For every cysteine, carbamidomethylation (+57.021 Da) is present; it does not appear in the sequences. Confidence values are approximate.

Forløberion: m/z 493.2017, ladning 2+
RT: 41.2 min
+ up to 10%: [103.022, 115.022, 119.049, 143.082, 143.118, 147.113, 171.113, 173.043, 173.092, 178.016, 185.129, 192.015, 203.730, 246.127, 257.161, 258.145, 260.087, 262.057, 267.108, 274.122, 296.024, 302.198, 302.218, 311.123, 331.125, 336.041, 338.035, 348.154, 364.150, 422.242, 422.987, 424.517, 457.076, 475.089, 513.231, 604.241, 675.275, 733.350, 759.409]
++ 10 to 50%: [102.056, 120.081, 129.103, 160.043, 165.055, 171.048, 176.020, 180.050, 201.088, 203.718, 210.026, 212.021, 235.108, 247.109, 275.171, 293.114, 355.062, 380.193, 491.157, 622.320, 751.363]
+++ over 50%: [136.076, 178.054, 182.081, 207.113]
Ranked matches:
1. SGDACIAEY | 99%
Molecular formula: C40H60N10O17S | Calculated monoisotopic mass: 984.3859 Da | Precursor error: +3.0 ppm | Explained intensity: 23% | Bonds covered: 6 of 8 | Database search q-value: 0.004 | Protein: Bifunctional ligase/repressor BirA (birA, P06709) | Species: Escherichia coli | Precursor neutral mass: 984.389 Da | Residues whose order the peaks leave open: S1-D3
Annotated peaks: 182.081 is y1+; 311.123 is y2+; 260.087 is b3+; 331.125 is b4+; 491.157 is b5+; 604.241 is b6+; 675.275 is b7+; 293.114 is y2-H2O+; 364.150 is y3-H2O+; 102.056 is Imm-E; 136.076 is Imm-Y

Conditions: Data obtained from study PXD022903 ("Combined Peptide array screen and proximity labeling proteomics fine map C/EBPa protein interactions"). The sample was prepared from Homo sapiens. The sample: strain: NB4; material: cells; extract: neutravidin pulldown of biotinylated proteins; method: BioID, label-free DDA, Q Exactive HF-X. Digestion was done with trypsin. Fragmentation: HCD.